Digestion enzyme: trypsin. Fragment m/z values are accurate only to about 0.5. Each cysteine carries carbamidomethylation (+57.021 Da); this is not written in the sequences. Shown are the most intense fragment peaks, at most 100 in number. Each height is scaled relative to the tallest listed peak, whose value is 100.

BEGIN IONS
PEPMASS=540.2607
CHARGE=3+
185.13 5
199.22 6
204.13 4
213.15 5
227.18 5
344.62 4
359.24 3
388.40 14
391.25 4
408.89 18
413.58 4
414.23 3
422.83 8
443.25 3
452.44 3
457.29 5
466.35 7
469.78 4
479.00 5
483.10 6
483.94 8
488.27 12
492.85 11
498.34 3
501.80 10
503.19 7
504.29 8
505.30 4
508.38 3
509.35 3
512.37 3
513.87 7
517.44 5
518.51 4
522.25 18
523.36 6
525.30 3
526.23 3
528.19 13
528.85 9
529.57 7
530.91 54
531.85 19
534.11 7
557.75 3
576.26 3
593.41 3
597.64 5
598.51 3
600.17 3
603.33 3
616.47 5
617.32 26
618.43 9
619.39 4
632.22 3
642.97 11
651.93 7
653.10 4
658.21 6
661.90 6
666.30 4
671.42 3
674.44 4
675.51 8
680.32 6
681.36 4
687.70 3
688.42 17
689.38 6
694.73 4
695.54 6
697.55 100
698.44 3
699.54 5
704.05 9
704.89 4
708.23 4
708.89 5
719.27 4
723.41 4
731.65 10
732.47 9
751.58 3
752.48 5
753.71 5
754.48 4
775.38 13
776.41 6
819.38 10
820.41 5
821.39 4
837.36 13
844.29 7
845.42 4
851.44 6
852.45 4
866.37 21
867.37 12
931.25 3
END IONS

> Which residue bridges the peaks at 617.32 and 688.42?
The gap equals 71.10 and corresponds to alanine (A), which has a residue mass of 71.04.

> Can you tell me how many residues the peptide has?
15 residues long.

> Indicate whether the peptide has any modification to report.
Modifications to report: none.

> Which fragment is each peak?
617.32: y6, 688.42: y7, 388.40: y4 or y8++, 775.38: y8, 642.97: b12-H2O++, 492.85: b9-H2O++, 501.80: b9++, 618.43: y6 isotope, 704.05: y13++, 689.38: y7 isotope, 776.41: y8 isotope, 213.15: b2, 204.13: y2

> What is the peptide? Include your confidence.
1. VLDHDTYSANDAIGK - very strong, 99%